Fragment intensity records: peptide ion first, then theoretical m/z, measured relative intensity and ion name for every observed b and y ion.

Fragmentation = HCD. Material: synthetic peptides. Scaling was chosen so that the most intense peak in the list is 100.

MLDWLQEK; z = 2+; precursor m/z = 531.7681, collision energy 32
147.11 4 y1
245.13 20 b2
276.16 8 y2
360.16 13 b3
404.21 15 y3
517.30 22 y4
546.24 1 b4
703.38 32 y5
818.40 100 y6
931.49 34 y7

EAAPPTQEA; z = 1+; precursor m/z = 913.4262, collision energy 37
201.09 7 b2
272.12 2 b3
347.16 6 y3
448.20 4 y4
545.26 24 y5
642.31 100 y6
695.34 2 b7

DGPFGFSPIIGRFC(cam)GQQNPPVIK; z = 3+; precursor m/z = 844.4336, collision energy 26
147.11 2 y1
260.20 3 y2
270.11 19 b3
417.18 6 b4
456.32 1 y4
474.20 14 b5
553.37 15 y5
621.27 16 b6
667.41 3 y6
708.30 10 b7
722.38 2 y12^2
750.89 18 y13^2
795.47 1 y7
807.43 8 y14^2
863.97 2 y15^2
912.50 85 y16^2
918.44 1 b9
956.02 100 y17^2
980.55 2 y9
989.97 1 b18^2
1029.55 51 y18^2
1031.52 6 b10
1058.06 95 y19^2
1131.60 21 y20^2
1180.12 2 y21^2

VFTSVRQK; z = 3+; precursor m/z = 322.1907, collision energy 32
147.11 4 y1
247.14 1 b2
265.67 3 y4^2
275.17 4 y2
309.19 13 y5^2
359.71 12 y6^2
431.27 14 y3
433.25 4 y7^2
530.34 28 y4
617.37 100 y5
718.42 57 y6

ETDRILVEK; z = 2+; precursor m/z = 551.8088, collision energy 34
147.11 75 y1
276.16 50 y2
308.16 3 b5^2
364.70 4 b6^2
375.22 19 y3
379.25 9 y6^2
487.29 12 y8^2
488.31 6 y4
502.23 23 b4
615.31 41 b5
728.39 96 b6
757.49 4 y6
827.46 100 b7
872.52 11 y7
956.50 74 b8
973.57 10 y8

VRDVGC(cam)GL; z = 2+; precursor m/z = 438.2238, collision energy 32
132.10 74 y1
189.12 63 y2
256.18 5 b2
264.15 8 b5^2
349.15 7 y3
371.20 100 b3
470.27 57 b4
527.29 72 b5
687.32 53 b6
744.35 69 b7

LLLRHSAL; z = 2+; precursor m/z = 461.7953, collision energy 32
132.10 14 y1
203.14 9 y2
227.18 17 b2
290.17 1 y3
317.21 18 b5^2
348.71 7 y6^2
360.73 42 b6^2
396.25 21 b7^2
405.25 27 y7^2
427.23 6 y4
496.36 14 b4
583.33 24 y5
633.42 22 b5
696.42 100 y6
720.45 7 b6
791.49 11 b7
809.50 44 y7

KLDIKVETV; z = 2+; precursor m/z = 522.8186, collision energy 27
118.09 23 y1
219.13 100 y2
242.19 37 b2
348.18 12 y3
357.21 42 b3
413.76 16 b7^2
464.28 74 b8^2
470.30 40 b4
575.34 23 y5
598.39 14 b5
688.42 28 y6
697.46 16 b6
803.45 70 y7
826.50 33 b7
916.53 53 y8
927.55 7 b8